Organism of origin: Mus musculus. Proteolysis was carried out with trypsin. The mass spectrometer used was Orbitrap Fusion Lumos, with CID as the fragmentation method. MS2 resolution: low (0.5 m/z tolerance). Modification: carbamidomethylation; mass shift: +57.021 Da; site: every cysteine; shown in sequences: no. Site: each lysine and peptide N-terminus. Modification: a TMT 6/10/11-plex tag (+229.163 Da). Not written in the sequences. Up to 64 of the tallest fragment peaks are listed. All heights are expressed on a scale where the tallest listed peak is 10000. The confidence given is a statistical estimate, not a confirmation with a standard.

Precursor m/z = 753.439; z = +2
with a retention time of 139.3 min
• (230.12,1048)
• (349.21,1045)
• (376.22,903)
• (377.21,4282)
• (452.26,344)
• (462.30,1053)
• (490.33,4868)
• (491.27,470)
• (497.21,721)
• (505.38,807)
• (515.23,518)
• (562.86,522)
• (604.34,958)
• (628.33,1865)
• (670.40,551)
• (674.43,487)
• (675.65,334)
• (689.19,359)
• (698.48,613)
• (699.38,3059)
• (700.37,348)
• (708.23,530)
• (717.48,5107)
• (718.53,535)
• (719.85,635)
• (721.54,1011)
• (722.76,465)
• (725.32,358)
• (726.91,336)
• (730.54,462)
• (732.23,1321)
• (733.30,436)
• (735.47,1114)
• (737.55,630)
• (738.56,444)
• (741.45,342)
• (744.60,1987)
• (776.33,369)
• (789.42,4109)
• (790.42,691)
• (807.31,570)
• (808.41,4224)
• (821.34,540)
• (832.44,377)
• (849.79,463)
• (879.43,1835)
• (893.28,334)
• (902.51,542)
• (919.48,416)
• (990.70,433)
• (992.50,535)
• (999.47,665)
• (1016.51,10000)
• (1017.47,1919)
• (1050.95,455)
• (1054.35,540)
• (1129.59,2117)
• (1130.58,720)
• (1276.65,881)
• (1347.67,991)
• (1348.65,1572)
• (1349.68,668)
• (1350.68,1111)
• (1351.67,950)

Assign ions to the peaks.
y1 +K 376.22; y4 +NGG 604.34; y5 +I 717.48; y6 +D 832.44; y7 +S 919.48; y8 +P 1016.51; y9 +L 1129.59; b1 +F 377.21; b4 +LPS 674.43; b5 +D 789.42; b6 +I 902.51; b9 +NGG 1130.58; a1 349.21; a2 462.30; y3 or b2 490.33; precursor-H2O^2 744.60; y5+i 718.53; b5+i 790.42; y8+i 1017.47

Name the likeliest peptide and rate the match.
FLPSDINGGK (prob. 99%)

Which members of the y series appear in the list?
y1, y4, y5, y6, y7, y8 and y9.